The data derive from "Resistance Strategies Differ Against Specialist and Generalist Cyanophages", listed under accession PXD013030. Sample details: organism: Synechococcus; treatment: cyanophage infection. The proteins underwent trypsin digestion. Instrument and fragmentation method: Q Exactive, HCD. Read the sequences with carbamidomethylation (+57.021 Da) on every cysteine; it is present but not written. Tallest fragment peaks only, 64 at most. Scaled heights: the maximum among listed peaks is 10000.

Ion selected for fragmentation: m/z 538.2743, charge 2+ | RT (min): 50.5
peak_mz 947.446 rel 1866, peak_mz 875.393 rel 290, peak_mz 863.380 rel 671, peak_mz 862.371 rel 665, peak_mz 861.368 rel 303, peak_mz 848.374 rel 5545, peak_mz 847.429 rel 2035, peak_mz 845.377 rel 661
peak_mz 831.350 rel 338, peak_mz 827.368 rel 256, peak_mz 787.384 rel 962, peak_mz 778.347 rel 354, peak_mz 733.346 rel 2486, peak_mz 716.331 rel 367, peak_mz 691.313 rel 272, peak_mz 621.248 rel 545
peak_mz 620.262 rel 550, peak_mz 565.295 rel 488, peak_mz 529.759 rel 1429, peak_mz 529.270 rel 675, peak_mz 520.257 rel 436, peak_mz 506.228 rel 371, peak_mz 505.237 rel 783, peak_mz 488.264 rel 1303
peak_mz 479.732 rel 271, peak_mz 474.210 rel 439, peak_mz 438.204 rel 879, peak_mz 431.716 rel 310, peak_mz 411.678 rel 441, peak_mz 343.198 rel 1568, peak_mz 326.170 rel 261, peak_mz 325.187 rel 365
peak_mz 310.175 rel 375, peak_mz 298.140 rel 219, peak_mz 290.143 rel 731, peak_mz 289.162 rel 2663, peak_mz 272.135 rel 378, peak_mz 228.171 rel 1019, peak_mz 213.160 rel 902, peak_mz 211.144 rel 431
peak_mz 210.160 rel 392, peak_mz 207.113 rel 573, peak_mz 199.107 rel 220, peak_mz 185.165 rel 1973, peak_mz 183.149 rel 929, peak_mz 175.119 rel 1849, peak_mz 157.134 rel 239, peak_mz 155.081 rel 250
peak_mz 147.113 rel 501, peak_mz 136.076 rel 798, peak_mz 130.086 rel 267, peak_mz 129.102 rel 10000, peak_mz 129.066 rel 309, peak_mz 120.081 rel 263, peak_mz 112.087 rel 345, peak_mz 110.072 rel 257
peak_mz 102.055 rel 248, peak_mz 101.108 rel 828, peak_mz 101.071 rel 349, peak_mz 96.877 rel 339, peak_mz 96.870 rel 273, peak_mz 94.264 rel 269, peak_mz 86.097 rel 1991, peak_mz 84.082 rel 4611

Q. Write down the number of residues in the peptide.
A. Residues: 9.

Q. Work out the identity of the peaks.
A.
* 175.12 = y(1)+ +R
* 289.16 = y(2)+ +N
* 505.24 = y(4)+ +TD
* 620.26 = y(5)+ +D
* 733.35 = y(6)+ +I
* 848.37 = y(7)+ +N[Deamidated]
* 947.45 = y(8)+ +V
* 228.17 = b(2)+ +KV
* 343.20 = b(3)+ +N[Deamidated]
* 787.38 = b(7)+
* 272.14 = y(2)-NH3+
* 831.35 = y(7)-NH3+
* 210.16 = b(2)-H2O+
* 211.14 = b(2)-NH3+
* 325.19 = b(3)-H2O+
* 326.17 = b(3)-NH3+
* 101.11 = a(1)+
* 529.27 = parent-H2O++
* 529.76 = parent-NH3++
* 84.08 = immonium K-NH3
* 86.10 = immonium L/I
* 112.09 = immonium R-NH3

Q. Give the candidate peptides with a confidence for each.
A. {"KVN[Deamidated]IDTDNR": 0.99}

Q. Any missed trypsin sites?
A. The peptide has 1, after K1.

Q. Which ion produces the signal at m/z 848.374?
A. For m/z 848.374, the assignment is y(7)+: the last 7 residues (NIDTDNR), charge 1+.

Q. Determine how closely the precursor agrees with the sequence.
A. The error is +3.2 ppm relative to the theoretical m/z of 538.2726.

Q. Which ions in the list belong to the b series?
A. b2, b3 and b7.